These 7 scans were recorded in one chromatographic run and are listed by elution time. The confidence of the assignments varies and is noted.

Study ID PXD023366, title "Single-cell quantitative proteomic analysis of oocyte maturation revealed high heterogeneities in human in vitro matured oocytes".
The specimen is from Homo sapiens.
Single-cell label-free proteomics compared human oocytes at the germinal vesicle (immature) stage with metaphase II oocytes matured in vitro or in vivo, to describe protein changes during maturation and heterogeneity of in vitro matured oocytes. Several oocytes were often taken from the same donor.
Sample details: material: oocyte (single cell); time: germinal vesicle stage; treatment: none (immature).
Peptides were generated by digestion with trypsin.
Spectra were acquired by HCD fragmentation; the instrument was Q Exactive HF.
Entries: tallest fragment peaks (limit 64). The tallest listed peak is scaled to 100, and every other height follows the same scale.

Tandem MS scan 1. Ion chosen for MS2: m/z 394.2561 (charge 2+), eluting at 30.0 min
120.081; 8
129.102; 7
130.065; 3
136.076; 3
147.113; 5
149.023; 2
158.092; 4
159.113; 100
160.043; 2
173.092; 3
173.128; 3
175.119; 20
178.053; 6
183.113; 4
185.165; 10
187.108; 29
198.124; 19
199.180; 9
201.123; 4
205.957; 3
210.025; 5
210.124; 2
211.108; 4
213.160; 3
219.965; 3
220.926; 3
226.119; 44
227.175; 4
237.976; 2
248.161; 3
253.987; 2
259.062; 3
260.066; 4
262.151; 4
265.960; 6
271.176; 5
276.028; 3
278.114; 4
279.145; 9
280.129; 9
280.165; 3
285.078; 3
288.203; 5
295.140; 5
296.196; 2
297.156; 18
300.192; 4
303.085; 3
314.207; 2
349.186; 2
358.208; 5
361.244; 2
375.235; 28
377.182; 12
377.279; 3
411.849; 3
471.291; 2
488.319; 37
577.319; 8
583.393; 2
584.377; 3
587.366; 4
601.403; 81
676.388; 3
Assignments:
175.119	y1
288.203	y2
375.235	y3
488.319	y4
601.403	y5
187.108	b2
300.192	b3
158.092	y1-NH3
271.176	y2-NH3
358.208	y3-NH3
471.291	y4-NH3
583.393	y5-H2O
584.377	y5-NH3
159.113	a2
173.128	LS-CO internal
183.113	LS-H2O internal
185.165	VL-CO internal
199.180	LL-CO internal
201.123	LS internal
213.160	VL internal
227.175	LL internal
296.196	LLS-H2O internal
314.207	LLS internal
Assignment: SVLLSLR - very high
Modifications: none | Chemical formula: C35H66N10O10 | Monoisotopic mass: 786.4963 Da | Matched intensity: 60%

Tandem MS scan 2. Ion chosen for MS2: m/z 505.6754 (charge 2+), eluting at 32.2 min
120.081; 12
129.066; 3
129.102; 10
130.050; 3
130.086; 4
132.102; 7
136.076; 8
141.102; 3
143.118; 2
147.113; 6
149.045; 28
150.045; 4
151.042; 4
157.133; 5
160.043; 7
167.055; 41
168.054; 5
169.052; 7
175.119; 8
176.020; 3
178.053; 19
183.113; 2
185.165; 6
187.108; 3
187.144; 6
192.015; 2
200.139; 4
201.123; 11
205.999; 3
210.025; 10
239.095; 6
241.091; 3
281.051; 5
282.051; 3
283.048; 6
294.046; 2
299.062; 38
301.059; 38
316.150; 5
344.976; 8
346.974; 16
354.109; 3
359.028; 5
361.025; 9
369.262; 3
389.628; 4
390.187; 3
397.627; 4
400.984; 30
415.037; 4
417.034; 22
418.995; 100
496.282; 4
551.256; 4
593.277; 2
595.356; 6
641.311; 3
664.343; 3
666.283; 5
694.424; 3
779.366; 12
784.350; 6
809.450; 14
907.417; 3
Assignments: nothing assigned
Assignment: no peptide assigned

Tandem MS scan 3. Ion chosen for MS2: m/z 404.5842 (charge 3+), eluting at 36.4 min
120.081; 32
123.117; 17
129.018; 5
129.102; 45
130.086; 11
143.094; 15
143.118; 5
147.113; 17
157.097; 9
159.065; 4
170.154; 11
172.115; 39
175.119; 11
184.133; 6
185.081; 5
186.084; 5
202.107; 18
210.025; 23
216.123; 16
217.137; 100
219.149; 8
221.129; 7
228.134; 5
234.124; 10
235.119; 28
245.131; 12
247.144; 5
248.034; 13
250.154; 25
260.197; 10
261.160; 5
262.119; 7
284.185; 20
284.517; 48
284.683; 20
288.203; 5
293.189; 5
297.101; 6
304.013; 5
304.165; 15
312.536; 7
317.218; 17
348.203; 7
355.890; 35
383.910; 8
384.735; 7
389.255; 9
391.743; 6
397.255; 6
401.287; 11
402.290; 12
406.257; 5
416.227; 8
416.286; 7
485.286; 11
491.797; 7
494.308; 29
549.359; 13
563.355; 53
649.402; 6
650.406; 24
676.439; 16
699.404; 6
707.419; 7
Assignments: nothing assigned
Assignment: no reliable match

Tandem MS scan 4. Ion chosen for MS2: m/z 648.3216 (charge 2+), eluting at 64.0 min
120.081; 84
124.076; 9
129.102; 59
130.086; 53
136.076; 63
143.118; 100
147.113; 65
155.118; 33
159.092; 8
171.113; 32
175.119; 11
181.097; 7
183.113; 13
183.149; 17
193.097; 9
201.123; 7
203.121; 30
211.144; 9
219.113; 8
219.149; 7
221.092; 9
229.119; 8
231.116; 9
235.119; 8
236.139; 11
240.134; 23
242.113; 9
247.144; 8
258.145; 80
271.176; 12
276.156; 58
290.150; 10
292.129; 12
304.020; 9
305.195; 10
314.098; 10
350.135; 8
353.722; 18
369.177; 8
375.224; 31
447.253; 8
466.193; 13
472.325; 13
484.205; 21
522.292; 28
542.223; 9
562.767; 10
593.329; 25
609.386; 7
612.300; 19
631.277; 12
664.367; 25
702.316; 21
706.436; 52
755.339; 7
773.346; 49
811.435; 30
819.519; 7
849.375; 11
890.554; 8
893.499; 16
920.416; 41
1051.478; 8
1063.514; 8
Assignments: nothing assigned
Assignment: unknown

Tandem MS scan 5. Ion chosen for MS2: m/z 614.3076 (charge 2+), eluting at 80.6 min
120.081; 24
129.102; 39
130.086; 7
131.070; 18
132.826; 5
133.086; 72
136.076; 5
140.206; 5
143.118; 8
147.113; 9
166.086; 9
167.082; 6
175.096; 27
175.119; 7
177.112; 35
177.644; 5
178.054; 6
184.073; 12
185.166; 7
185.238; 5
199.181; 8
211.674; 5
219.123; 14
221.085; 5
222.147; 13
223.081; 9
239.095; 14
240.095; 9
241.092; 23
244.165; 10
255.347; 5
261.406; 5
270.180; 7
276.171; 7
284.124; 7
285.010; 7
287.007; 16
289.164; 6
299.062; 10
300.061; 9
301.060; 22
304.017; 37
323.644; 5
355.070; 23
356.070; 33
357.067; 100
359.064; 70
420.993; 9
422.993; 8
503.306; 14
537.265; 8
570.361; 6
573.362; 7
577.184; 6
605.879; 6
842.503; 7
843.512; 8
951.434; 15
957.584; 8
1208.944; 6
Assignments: nothing assigned
Assignment: no peptide assigned

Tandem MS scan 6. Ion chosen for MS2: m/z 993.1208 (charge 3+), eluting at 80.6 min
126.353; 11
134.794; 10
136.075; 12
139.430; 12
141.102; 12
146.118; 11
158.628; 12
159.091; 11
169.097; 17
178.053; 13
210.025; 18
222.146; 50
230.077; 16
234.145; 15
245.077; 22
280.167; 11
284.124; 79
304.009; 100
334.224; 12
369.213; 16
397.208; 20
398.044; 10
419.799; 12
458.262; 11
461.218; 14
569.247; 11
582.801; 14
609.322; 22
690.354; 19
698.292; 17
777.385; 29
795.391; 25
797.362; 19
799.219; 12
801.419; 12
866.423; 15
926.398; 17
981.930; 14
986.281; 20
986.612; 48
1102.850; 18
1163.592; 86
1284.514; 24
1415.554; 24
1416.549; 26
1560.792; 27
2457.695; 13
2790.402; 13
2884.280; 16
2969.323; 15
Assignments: nothing assigned
Assignment: unidentified

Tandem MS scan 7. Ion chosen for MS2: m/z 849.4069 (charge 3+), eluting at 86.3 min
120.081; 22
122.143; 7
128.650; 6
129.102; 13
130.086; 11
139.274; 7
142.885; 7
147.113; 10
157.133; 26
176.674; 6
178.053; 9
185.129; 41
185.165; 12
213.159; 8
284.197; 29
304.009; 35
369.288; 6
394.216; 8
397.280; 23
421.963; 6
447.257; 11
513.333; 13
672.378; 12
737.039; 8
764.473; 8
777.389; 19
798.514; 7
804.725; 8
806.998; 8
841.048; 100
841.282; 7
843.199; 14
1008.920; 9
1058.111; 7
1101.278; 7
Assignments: nothing assigned
Assignment: unassigned